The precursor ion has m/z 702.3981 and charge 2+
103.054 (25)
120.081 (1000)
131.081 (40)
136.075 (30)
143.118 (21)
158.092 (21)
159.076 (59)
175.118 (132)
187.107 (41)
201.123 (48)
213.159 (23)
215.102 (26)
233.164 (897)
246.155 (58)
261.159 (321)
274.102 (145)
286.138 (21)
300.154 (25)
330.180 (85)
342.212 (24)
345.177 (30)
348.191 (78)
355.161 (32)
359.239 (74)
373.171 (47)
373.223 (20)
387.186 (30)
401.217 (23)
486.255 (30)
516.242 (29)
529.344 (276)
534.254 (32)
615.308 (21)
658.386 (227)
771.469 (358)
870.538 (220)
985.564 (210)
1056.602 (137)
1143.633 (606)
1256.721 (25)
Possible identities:
  FLSADVLEAVLAR (85%)
Molecular formula: C64H106N16O19
Mass error: -0.3 ppm
Measured neutral mass: 1402.782 Da
Stretches of unproven order: A9-V10
Peak assignments: 120.081 F immonium | 131.081 internal SA-CO | 158.092 y1-NH3 | 159.076 internal SA | 175.118 y1 | 187.107 internal DV-CO | 201.123 internal LS | 213.159 internal VL | 215.102 internal DV | 233.164 a2 | 246.155 y2 | 261.159 b2 | 274.102 internal SAD | 286.138 internal ADV | 300.154 internal EAV | 330.180 b3-H2O | 342.212 y3-NH3 | 348.191 b3 | 359.239 y3 | 373.171 internal SADV | 387.186 internal LSAD | 401.217 b4-H2O | 516.242 b5-H2O | 529.344 y5 | 534.254 b5 | 615.308 b6-H2O | 658.386 y6 | 771.469 y7 | 870.538 y8 | 985.564 y9 | 1056.602 y10 | 1143.633 y11 | 1256.721 y12

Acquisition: Protease for the digest: trypsin. MS/MS on Q Exactive HF, fragmentation by HCD.